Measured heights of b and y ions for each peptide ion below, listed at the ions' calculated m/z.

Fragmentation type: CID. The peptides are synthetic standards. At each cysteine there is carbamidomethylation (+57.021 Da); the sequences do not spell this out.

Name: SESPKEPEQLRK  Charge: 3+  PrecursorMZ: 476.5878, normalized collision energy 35
ion 147.1128: 0.005 <y1>
ion 217.0819: 0.144 <b2>
ion 265.1345: 0.006 <b5(2+)>
ion 272.6819: 0.030 <y4(2+)>
ion 303.2139: 0.007 <y2>
ion 304.1139: 0.039 <b3>
ion 329.6558: 0.001 <b6(2+)>
ion 337.2032: 0.002 <y5(2+)>
ion 378.1821: 0.003 <b7(2+)>
ion 385.7296: 0.271 <y6(2+)>
ion 401.1667: 0.004 <b4>
ion 416.2980: 0.033 <y3>
ion 450.2509: 0.006 <y7(2+)>
ion 506.7327: 0.002 <b9(2+)>
ion 514.2984: 0.054 <y8(2+)>
ion 529.2617: 0.004 <b5>
ion 544.3566: 0.042 <y4>
ion 562.8248: 0.420 <y9(2+)>
ion 563.2748: 0.420 <b10(2+)>
ion 606.3408: 1.000 <y10(2+)>
ion 641.3253: 0.052 <b11(2+)>
ion 658.3043: 0.082 <b6>
ion 670.8621: 0.022 <y11(2+)>
ion 673.3992: 0.004 <y5>
ion 755.3570: 0.001 <b7>
ion 770.4519: 0.032 <y6>
ion 884.3996: 0.017 <b8>
ion 899.4945: 0.011 <y7>
ion 1012.4582: 0.001 <b9>
ion 1027.5895: 0.001 <y8>

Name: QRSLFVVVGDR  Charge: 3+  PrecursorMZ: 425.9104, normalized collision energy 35
ion 143.0871: 0.001 <b2(2+)>
ion 175.1190: 0.010 <y1>
ion 223.6215: 0.074 <y4(2+)>
ion 243.1452: 0.004 <b4(2+)>
ion 273.1557: 0.184 <y5(2+)>
ion 285.1670: 0.005 <b2>
ion 290.1459: 0.028 <y2>
ion 316.6794: 0.017 <b5(2+)>
ion 322.6899: 0.079 <y6(2+)>
ion 347.1674: 0.652 <y3>
ion 366.2136: 0.307 <b6(2+)>
ion 372.1990: 0.004 <b3>
ion 396.2242: 0.011 <y7(2+)>
ion 415.7478: 0.527 <b7(2+)>
ion 446.2358: 0.415 <y4>
ion 452.7662: 0.005 <y8(2+)>
ion 465.2820: 1.000 <b8(2+)>
ion 485.2831: 0.020 <b4>
ion 493.7927: 0.033 <b9(2+)>
ion 496.2822: 0.003 <y9(2+)>
ion 545.3042: 0.202 <y5>
ion 551.3062: 0.012 <b10(2+)>
ion 574.3328: 0.003 <y10(2+)>
ion 632.3515: 0.082 <b5>
ion 644.3726: 0.014 <y6>
ion 731.4199: 0.147 <b6>
ion 791.4410: 0.001 <y7>
ion 830.4883: 0.096 <b7>

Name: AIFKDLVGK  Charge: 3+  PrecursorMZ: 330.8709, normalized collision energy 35
ion 147.1128: 0.031 <y1>
ion 152.1050: 0.020 <y3(2+)>
ion 185.1284: 0.152 <b2>
ion 204.1343: 0.039 <y2>
ion 208.6470: 0.010 <y4(2+)>
ion 230.6496: 0.008 <b4(2+)>
ion 266.1605: 0.023 <y5(2+)>
ion 288.1630: 0.086 <b5(2+)>
ion 303.2027: 0.110 <y3>
ion 344.7050: 0.027 <b6(2+)>
ion 394.2393: 0.019 <b7(2+)>
ion 403.7422: 1.000 <y7(2+)>
ion 416.2867: 0.065 <y4>
ion 422.7500: 0.007 <b8(2+)>
ion 460.2842: 0.054 <y8(2+)>
ion 460.2918: 0.054 <b4>
ion 531.3137: 0.020 <y5>
ion 575.3188: 0.011 <b5>
ion 659.4086: 0.001 <y6>
ion 688.4028: 0.014 <b6>